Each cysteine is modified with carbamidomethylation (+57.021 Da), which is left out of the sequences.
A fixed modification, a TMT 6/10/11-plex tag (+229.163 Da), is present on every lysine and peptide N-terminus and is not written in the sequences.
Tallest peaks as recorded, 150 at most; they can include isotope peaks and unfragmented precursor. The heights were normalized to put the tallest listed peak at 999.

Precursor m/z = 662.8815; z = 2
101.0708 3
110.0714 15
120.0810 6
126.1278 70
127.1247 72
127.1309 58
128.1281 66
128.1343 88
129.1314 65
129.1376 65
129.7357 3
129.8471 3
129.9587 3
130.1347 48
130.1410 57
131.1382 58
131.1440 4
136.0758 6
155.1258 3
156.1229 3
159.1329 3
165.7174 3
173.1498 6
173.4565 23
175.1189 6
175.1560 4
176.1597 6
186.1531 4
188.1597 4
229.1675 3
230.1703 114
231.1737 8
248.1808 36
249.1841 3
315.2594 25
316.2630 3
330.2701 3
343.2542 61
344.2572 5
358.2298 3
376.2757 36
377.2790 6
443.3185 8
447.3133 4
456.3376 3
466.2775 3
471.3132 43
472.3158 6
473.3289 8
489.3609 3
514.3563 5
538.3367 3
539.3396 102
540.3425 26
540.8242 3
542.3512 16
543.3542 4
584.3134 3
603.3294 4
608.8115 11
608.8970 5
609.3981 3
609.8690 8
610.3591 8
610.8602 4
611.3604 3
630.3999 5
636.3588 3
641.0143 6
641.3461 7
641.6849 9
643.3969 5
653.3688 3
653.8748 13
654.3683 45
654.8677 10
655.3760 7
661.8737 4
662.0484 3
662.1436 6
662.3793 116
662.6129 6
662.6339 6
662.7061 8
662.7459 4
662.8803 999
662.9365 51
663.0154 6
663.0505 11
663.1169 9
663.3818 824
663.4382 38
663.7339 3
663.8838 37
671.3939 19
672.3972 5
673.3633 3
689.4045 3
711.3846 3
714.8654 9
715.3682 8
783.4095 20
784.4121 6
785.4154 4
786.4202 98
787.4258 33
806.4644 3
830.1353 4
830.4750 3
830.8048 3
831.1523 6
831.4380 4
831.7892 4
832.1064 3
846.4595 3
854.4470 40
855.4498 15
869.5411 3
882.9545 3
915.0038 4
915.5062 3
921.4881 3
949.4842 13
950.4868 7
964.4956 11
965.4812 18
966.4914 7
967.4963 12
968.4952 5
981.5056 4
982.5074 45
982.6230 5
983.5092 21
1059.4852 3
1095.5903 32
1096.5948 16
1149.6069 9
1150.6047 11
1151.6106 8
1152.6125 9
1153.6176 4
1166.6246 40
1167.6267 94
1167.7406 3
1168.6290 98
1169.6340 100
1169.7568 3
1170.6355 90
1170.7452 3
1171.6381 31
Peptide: LQAEDYK, probability 99%
Modifications: only the fixed ones
Elemental formula: C54[13C]8H99N11[15N]2O18
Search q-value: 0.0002
Protein match: Sphingomyelin phosphodiesterase 4 (SMPD4, Q9NXE4)
Residues: 139-145
Species: Homo sapiens
Fragment assignments: 101.07 is imm Q, 126.13 is reporter ion, 127.12 is reporter ion, 127.13 is reporter ion, 128.13 is reporter ion, 128.13 is reporter ion, 129.13 is reporter ion, 129.14 is reporter ion, 130.13 is reporter ion, 130.14 is reporter ion, 131.14 is reporter ion, 131.14 is reporter ion, 136.08 is imm Y, 230.17 is whole tag, 231.17 is whole tag isotope, 315.26 is a1, 316.26 is a1 isotope, 343.25 is b1, 344.26 is b1 isotope, 376.28 is y1, 377.28 is y1 isotope, 443.32 is a2, 471.31 is b2, 472.32 is b2 isotope, 514.36 is a3, 539.34 is y2, 540.34 is y2 isotope, 542.35 is b3, 543.35 is b3 isotope, 636.36 is y3-H2O, 643.40 is a4, 653.87 is p-H2O^2, 654.37 is y3, 655.38 is y3 isotope, 662.88 is p^2, 671.39 is b4, 672.40 is b4 isotope, 783.41 is y4, 784.41 is y4 isotope, 785.42 is y4 2nd isotope, 786.42 is b5, 787.43 is b5 isotope, 854.45 is y5, 855.45 is y5 isotope, 921.49 is a6, 949.48 is b6, 950.49 is b6 isotope, 964.50 is y6-H2O, 965.48 is y6-NH3, 966.49 is y6-NH3 isotope, 982.51 is y6, 983.51 is y6 isotope

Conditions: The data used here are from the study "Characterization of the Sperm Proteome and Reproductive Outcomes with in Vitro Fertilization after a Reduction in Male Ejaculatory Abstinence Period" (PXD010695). Material from Homo sapiens was analysed. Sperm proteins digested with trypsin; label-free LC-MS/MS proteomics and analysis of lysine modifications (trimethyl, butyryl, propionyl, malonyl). Conditions of this sample: material: sperm from semen; clinical group: normal. The peptides come from proteins digested with trypsin. Peptides were fragmented with HCD and the spectra were recorded on Orbitrap Fusion.